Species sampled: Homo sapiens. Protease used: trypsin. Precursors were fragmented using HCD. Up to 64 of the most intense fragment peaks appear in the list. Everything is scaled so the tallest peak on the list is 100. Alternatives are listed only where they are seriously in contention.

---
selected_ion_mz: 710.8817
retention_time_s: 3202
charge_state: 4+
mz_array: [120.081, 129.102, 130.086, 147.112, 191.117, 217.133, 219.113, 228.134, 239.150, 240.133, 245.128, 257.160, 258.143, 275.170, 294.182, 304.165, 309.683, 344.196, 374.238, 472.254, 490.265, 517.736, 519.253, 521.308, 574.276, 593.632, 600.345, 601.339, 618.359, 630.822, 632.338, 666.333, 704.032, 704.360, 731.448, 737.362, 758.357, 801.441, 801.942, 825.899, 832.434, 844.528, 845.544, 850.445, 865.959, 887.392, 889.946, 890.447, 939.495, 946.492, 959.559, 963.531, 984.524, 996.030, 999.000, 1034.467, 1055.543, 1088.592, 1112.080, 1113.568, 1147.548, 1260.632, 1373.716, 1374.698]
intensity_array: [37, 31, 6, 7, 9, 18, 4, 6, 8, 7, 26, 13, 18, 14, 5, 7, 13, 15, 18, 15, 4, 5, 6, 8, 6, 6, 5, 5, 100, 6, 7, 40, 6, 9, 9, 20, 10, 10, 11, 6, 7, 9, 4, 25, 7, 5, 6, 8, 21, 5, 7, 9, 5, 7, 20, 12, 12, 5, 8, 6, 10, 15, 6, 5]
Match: FAKTSMALLFEHRYSVDLLPFVQK, 0.99
Formula: C134H206N32O34S
Calculated mass: 2839.5095 Da
Precursor error: -4.1 ppm
Intensity explained: 77%
Neutral mass: 2839.498 Da
Order not shown by the fragments: F1-A2, K3-M6, H12-V16
Fragment annotation: 147.112 is y1, 275.170 is y2, 374.238 is y3, 521.308 is y4, 618.359 is y5, 309.683 is y5^2+, 731.448 is y6, 844.528 is y7, 959.559 is y8, 801.441 is y13^2+, 865.959 is y14^2+, 939.495 is y15^2+, 996.030 is y16^2+, 219.113 is b2, 666.333 is b6, 737.362 is b7, 850.445 is b8, 963.531 is b9, 999.000 is b17^2+, 1055.543 is b18^2+, 704.032 is b18^3+, 1112.080 is b19^2+, 129.102 is y1-18, 130.086 is y1-17, 257.160 is y2-18, 258.143 is y2-17, 601.339 is y5-17, 832.434 is b8-18, 191.117 is a2, 217.133 is int(PF-28), 228.134 is int(VQ), 245.128 is int(PF), 344.196 is int(PFV), 472.254 is int(PFVQ), 120.081 is immonium F, 704.360 is b18^3+ isotope, 801.942 is y13^2+ isotope